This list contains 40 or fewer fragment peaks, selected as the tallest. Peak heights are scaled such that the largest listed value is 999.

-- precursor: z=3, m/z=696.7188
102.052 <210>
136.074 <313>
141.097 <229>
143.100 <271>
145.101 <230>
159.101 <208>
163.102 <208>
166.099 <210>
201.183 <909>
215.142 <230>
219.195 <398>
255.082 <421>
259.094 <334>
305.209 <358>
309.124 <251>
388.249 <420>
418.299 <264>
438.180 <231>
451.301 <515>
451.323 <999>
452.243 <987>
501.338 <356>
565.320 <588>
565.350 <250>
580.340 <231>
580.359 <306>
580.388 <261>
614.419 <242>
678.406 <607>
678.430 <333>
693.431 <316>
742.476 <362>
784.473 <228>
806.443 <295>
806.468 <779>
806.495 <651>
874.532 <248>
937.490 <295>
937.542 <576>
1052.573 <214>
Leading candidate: (itraq8)-M(ox)LIQMVETELEK(itraq8)
How sure: 0.99
PTMs: an iTRAQ 8-plex tag on the N-terminus, oxidation on M1 and an iTRAQ 8-plex tag on K12
Elemental formula: C77[13C]14H158N20[15N]2O28S2
Theoretical neutral mass: 2087.1468 Da
Intensity explained: 38%
Cleavages seen: 9 of 11
Fragment annotation:
102.052 <210> <none>
136.074 <313> <none>
141.097 <229> <none>
143.100 <271> <none>
145.101 <230> <none>
159.101 <208> <none>
163.102 <208> <none>
166.099 <210> <none>
201.183 <909> <none>
215.142 <230> <none>
219.195 <398> <none>
255.082 <421> <none>
259.094 <334> <none>
305.209 <358> <cleaved tag>
309.124 <251> <none>
388.249 <420> <none>
418.299 <264> <none>
438.180 <231> <none>
451.301 <515> <none>
451.323 <999> <y1>
452.243 <987> <b1>
501.338 <356> <none>
565.320 <588> <b2>
565.350 <250> <none>
580.340 <231> <none>
580.359 <306> <y2>
580.388 <261> <none>
614.419 <242> <none>
678.406 <607> <b3>
678.430 <333> <none>
693.431 <316> <y3>
742.476 <362> <b4-64>
784.473 <228> <none>
806.443 <295> <none>
806.468 <779> <b4>
806.495 <651> <none>
874.532 <248> <none>
937.490 <295> <b5>
937.542 <576> <none>
1052.573 <214> <y6>

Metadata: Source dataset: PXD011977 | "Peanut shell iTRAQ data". The origin of the sample is Arachis hypogaea. Recorded for this sample: run type: fraction series; material: shell; extract: high-pH reversed-phase peptide fraction; itraq channels: mixed treatment conditions. Protease used: trypsin. Acquisition was done on TripleTOF 5600.